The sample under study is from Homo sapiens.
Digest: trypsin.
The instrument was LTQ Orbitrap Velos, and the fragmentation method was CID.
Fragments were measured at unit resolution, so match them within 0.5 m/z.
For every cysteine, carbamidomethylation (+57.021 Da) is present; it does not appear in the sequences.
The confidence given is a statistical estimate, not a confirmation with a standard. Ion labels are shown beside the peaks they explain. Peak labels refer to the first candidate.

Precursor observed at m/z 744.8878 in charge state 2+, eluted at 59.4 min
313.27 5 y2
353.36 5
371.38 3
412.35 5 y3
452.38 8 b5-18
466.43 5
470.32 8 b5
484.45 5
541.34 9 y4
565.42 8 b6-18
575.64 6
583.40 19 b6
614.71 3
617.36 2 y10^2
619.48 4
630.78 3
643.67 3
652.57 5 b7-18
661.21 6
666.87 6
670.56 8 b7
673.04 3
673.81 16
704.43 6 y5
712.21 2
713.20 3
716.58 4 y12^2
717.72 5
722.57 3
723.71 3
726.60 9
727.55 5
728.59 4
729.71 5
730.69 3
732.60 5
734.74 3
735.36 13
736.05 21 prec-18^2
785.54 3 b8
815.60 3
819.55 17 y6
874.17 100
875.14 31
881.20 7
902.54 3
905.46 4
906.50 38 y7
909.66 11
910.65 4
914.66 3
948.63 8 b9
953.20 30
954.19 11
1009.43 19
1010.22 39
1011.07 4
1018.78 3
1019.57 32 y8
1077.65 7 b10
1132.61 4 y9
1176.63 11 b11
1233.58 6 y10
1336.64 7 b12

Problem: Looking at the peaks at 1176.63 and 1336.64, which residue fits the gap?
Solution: Peak-to-peak difference 160.01; matches cysteine (C) with carbamidomethylation, residue mass 160.03.

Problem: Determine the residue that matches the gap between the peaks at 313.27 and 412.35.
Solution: Measured gap 99.08 versus residue mass 99.07: a match to valine (V).

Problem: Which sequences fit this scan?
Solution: GVVTLLSDYEVCK(+6) [99%]

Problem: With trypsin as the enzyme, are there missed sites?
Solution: No site was missed.

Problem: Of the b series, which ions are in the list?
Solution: b5, b6, b7, b8, b9, b10, b11 and b12.

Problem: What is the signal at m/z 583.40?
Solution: The peak at m/z 583.40 is the ion b6, which here means the first 6 residues (GVVTLL), charge 1+.

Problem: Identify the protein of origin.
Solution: mRNA turnover protein 4 homolog (MRTO4, Q9UKD2), residues 165 to 177.